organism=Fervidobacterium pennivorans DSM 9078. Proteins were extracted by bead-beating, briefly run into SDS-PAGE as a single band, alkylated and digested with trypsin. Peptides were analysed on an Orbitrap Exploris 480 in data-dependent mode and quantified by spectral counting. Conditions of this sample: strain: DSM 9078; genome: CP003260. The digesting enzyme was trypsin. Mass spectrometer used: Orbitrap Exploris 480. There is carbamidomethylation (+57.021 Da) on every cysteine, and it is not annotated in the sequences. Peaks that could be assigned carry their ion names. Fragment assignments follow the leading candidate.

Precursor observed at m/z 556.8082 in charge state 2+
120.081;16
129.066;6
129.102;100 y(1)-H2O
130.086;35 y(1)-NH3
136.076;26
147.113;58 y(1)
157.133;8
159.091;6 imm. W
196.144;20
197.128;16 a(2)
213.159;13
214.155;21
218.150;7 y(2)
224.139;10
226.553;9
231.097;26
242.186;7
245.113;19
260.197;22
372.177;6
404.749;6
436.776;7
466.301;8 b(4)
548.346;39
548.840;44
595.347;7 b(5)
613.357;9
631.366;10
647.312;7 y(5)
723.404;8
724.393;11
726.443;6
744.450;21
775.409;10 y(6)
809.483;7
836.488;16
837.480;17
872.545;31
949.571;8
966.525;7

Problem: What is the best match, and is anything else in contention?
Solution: [-17.0265]-QIIKENWAK (99%)

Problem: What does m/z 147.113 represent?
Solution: m/z 147.113 corresponds to y(1), i.e. the last residue (K), charge 1+.

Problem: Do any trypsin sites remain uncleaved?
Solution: 1, C-terminal to K4.